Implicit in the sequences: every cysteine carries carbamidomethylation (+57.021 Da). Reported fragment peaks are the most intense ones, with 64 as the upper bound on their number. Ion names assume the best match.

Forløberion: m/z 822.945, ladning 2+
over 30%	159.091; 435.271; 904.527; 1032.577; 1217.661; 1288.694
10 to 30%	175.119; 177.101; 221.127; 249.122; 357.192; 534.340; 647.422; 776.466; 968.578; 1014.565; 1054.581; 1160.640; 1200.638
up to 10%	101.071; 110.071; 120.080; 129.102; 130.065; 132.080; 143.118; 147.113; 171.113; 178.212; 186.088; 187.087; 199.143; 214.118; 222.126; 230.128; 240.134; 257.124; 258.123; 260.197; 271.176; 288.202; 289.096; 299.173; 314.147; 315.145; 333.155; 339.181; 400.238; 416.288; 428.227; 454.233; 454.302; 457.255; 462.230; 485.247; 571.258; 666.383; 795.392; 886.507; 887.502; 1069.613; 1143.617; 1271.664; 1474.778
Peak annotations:
1217.661  y_10
159.091  imm W
1288.694  y_11
1032.577  y_8
435.271  y_3
904.527  y_7
357.192  b_3
1160.640  y_9
776.466  y_6
534.340  y_4
175.119  y_1
647.422  y_5
1014.565  y_8-H2O
1200.638  y_10-NH3
1143.617  y_9-NH3
428.227  b_4
258.123  internal WA
143.118  a_2
288.202  y_2
230.128  internal WA-CO
1271.664  y_11-NH3
120.080  imm F
1474.778  y_12
257.124  internal QQ
315.145  internal WAG
101.071  imm Q
887.502  y_7-NH3
485.247  b_5
886.507  y_7-H2O
171.113  b_2
271.176  y_2-NH3
314.147  internal GQQ
339.181  b_3-H2O
186.088  internal GQ
457.255  a_5
Best hit: GLWAGQQQELVFLR (prob. 0.99)
Modifications: none | Chemical formula: C76H117N21O20 | Calculated monoisotopic mass: 1643.8784 Da | Backbone bonds with an ion: 12 of 13 | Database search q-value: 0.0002 | Stretches of unproven order: G1-L2

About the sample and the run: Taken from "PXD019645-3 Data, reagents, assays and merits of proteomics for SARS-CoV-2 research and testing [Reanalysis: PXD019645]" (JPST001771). Conditions of this sample: material: cells. enzyme=trypsin. Analysis was carried out on Orbitrap Fusion Lumos.